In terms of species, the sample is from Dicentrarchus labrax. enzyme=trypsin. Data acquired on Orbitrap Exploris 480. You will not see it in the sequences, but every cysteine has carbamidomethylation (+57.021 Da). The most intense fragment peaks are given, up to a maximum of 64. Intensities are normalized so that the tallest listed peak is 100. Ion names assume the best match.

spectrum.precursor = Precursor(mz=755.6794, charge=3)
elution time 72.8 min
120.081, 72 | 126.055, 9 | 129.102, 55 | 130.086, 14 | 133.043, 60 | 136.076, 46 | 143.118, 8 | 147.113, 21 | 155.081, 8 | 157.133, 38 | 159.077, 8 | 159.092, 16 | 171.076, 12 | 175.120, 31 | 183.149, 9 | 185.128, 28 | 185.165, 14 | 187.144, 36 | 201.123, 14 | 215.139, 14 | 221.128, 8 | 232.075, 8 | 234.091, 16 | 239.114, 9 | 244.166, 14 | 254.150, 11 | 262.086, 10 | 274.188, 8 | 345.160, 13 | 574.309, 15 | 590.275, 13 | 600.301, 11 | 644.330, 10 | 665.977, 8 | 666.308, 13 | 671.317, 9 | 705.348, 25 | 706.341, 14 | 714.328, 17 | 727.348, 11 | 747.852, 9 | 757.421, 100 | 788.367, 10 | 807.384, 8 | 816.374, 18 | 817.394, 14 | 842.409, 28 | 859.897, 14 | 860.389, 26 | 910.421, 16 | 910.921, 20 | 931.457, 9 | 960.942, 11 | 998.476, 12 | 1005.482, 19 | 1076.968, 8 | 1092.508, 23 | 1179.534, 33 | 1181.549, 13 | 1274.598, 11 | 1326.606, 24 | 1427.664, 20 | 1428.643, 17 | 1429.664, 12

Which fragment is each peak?
175.120 [y1 +R] | 274.188 [y2 +V] | 574.309 [y4 +NW] | 705.348 [y5 +M] | 842.409 [y6 +H] | 1005.482 [y7 +Y] | 1092.508 [y8 +S] | 1179.534 [y9 +S] | 590.275 [y9++] | 1326.606 [y10 +F] | 1427.664 [y11 +T] | 714.328 [y11++] | 816.374 [y13++ +GF] | 859.897 [y14++ +S] | 215.139 [b2 +LT] | 807.384 [y13-H2O++] | 187.144 [a2] | 120.081 [immonium F] | 133.043 [immonium C(cam)] | 136.076 [immonium Y] | 159.092 [immonium W]

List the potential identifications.
LTCTASGFTFSSYHMNWVR
How sure: confident, 99%

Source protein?
Ig-like domain-containing protein (A0A8P4G2W3), residues 41 to 59 (other genes whose proteins hold it: 2).